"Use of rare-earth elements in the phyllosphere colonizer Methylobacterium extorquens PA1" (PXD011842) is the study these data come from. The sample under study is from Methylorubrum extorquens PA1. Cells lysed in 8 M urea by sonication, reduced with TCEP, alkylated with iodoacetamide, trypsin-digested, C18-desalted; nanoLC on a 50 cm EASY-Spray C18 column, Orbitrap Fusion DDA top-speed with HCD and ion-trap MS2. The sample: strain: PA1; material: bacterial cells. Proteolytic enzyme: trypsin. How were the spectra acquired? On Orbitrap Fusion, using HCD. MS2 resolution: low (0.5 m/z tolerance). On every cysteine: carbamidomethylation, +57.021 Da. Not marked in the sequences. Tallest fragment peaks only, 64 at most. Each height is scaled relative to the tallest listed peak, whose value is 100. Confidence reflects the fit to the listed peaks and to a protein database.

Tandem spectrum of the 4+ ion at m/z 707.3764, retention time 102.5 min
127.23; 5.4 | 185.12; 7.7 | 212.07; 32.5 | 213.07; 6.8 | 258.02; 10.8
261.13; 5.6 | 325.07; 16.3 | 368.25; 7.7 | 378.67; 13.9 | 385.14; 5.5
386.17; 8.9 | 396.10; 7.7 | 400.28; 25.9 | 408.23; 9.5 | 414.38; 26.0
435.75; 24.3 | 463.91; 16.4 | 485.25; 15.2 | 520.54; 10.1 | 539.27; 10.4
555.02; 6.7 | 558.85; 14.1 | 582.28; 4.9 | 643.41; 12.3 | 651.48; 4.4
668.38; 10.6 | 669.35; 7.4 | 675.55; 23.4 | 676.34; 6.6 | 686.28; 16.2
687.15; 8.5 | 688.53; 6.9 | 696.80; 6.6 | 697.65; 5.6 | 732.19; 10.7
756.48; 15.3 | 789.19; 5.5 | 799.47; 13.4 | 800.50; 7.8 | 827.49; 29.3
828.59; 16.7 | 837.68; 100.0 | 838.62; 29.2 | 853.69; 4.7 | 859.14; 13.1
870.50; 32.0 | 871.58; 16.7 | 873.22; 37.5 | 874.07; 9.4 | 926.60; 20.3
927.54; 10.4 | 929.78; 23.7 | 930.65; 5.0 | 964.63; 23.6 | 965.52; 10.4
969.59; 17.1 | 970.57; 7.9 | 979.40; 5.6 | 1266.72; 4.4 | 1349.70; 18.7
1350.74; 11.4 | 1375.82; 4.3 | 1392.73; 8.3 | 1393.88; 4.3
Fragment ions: y2 +NK = 261.13, y3 +F = 408.23, y4 +M = 539.27, y8 = 964.63, y11 +PCK = 1349.70, y11 2+ = 675.55, y12 2+ +L = 732.19, y13 2+ +N = 789.19, y14 2+ +P = 837.68, y14 3+ = 558.85, y15 2+ +A = 873.22, y16 2+ +I = 929.78, y17 2+ +V = 979.40, b3 +[Carbamyl]-HGF = 385.14, b6 +TSL = 686.28, b7 +L = 799.47, b7 2+ = 400.28, b8 +A = 870.50, b8 2+ = 435.75, b9 +V = 969.59, b9 2+ = 485.25, b6-H2O = 668.38, b16-H2O 2+ = 859.14, b6 13C = 687.15, b7 13C = 800.50, b8 13C = 871.58, y8 13C = 965.52, b9 13C = 970.57, y11 13C = 1350.74
Proposed sequence: [Carbamyl]-HGFTSLLAVIAPNLPCKPNTLMFNK
Match probability: 75%
Lower-ranked matches: something unlisted (confidence 25%)
Measured neutral mass: 2825.476 Da